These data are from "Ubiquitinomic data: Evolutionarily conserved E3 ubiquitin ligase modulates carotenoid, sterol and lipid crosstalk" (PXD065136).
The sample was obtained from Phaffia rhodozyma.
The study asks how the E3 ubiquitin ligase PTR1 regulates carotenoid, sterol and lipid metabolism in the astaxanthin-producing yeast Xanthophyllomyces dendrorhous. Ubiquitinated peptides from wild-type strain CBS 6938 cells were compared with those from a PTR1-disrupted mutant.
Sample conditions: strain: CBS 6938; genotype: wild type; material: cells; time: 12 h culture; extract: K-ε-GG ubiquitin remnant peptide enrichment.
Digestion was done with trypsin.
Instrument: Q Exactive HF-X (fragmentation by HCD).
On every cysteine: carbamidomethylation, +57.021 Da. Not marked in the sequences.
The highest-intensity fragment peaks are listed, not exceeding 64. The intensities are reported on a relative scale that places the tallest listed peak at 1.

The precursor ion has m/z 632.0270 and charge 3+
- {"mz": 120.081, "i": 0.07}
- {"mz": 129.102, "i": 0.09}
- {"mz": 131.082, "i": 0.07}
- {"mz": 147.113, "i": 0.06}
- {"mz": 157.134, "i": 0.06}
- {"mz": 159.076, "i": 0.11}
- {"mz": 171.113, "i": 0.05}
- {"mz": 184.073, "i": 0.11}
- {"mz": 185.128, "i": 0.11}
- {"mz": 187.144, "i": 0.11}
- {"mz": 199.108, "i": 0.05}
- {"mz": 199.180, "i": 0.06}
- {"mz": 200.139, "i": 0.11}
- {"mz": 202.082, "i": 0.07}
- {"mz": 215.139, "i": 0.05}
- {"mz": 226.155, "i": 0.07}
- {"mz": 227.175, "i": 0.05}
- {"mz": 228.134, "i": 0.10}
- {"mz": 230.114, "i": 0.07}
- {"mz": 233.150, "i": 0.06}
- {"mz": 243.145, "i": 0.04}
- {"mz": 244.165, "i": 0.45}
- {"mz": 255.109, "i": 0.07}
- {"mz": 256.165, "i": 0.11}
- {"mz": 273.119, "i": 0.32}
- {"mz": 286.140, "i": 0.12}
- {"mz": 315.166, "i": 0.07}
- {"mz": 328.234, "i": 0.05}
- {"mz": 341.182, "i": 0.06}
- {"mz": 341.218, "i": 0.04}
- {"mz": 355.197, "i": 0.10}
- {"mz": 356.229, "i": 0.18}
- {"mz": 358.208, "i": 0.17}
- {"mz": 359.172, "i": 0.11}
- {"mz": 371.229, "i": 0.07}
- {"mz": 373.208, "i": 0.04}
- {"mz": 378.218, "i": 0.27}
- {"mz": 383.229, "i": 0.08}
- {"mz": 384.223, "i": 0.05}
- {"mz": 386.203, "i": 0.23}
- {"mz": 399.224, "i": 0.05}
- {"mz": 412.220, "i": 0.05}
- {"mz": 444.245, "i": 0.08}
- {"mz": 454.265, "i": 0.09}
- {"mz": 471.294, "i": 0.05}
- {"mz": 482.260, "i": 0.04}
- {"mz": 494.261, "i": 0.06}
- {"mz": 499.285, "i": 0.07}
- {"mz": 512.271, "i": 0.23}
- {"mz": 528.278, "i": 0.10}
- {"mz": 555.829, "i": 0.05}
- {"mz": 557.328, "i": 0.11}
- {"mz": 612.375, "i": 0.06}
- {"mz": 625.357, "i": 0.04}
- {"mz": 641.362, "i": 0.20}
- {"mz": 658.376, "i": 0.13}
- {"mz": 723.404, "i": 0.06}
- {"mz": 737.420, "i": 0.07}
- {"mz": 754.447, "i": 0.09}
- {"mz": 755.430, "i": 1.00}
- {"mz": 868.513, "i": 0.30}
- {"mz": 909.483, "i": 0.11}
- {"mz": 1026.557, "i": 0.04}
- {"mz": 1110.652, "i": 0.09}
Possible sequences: {"ASNLLGDIK(gg)LPTLAEPK": "confident"}
Elemental formula: C84H144N22O27
Calculated mass: 1893.0571 Da
Cleavages seen: 14 of 16
Source protein: stearoyl-CoA 9-desaturase (A0A0F7SQH3)
Residues: 29-45
Precursor neutral mass: 1893.059 Da
Order taken from the database: A1-S2, G6-D7
Peak assignments:
- {"mz": 120.081, "i": 0.07} (n/a)
- {"mz": 129.102, "i": 0.09} (y1-H2O)
- {"mz": 131.082, "i": 0.07} (a2)
- {"mz": 147.113, "i": 0.06} (y1)
- {"mz": 157.134, "i": 0.06} (internal LA-CO)
- {"mz": 159.076, "i": 0.11} (b2)
- {"mz": 171.113, "i": 0.05} (internal LG)
- {"mz": 184.073, "i": 0.11} (internal SN-H2O)
- {"mz": 185.128, "i": 0.11} (internal LA)
- {"mz": 187.144, "i": 0.11} (internal TL-CO)
- {"mz": 199.108, "i": 0.05} (internal PT)
- {"mz": 199.180, "i": 0.06} (internal LL-CO)
- {"mz": 200.139, "i": 0.11} (internal NL-CO)
- {"mz": 202.082, "i": 0.07} (internal SN)
- {"mz": 215.139, "i": 0.05} (internal TL)
- {"mz": 226.155, "i": 0.07} (y2-H2O)
- {"mz": 227.175, "i": 0.05} (internal LL)
- {"mz": 228.134, "i": 0.10} (internal NL)
- {"mz": 230.114, "i": 0.07} (n/a)
- {"mz": 233.150, "i": 0.06} (n/a)
- {"mz": 243.145, "i": 0.04} (n/a)
- {"mz": 244.165, "i": 0.45} (y2)
- {"mz": 255.109, "i": 0.07} (b3-H2O)
- {"mz": 256.165, "i": 0.11} (n/a)
- {"mz": 273.119, "i": 0.32} (b3)
- {"mz": 286.140, "i": 0.12} (internal LGD)
- {"mz": 315.166, "i": 0.07} (internal SNL)
- {"mz": 328.234, "i": 0.05} (internal IK(gg)-CO)
- {"mz": 341.182, "i": 0.06} (n/a)
- {"mz": 341.218, "i": 0.04} (internal NLL)
- {"mz": 355.197, "i": 0.10} (y3-H2O)
- {"mz": 356.229, "i": 0.18} (internal IK(gg))
- {"mz": 358.208, "i": 0.17} (a4)
- {"mz": 359.172, "i": 0.11} (n/a)
- {"mz": 371.229, "i": 0.07} (n/a)
- {"mz": 373.208, "i": 0.04} (y3)
- {"mz": 378.218, "i": 0.27} (y7 2+)
- {"mz": 383.229, "i": 0.08} (internal PTLA)
- {"mz": 384.223, "i": 0.05} (n/a)
- {"mz": 386.203, "i": 0.23} (b4)
- {"mz": 399.224, "i": 0.05} (internal LLGD)
- {"mz": 412.220, "i": 0.05} (n/a)
- {"mz": 444.245, "i": 0.08} (y4)
- {"mz": 454.265, "i": 0.09} (n/a)
- {"mz": 471.294, "i": 0.05} (a5)
- {"mz": 482.260, "i": 0.04} (b5-NH3)
- {"mz": 494.261, "i": 0.06} (n/a)
- {"mz": 499.285, "i": 0.07} (b5)
- {"mz": 512.271, "i": 0.23} (internal PTLAE)
- {"mz": 528.278, "i": 0.10} (internal GDIK(gg))
- {"mz": 555.829, "i": 0.05} (y9 2+)
- {"mz": 557.328, "i": 0.11} (y5)
- {"mz": 612.375, "i": 0.06} (y10 2+)
- {"mz": 625.357, "i": 0.04} (n/a)
- {"mz": 641.362, "i": 0.20} (n/a)
- {"mz": 658.376, "i": 0.13} (y6)
- {"mz": 723.404, "i": 0.06} (n/a)
- {"mz": 737.420, "i": 0.07} (y7-H2O)
- {"mz": 754.447, "i": 0.09} (n/a)
- {"mz": 755.430, "i": 1.00} (y7)
- {"mz": 868.513, "i": 0.30} (y8)
- {"mz": 909.483, "i": 0.11} (n/a)
- {"mz": 1026.557, "i": 0.04} (b9)
- {"mz": 1110.652, "i": 0.09} (y9)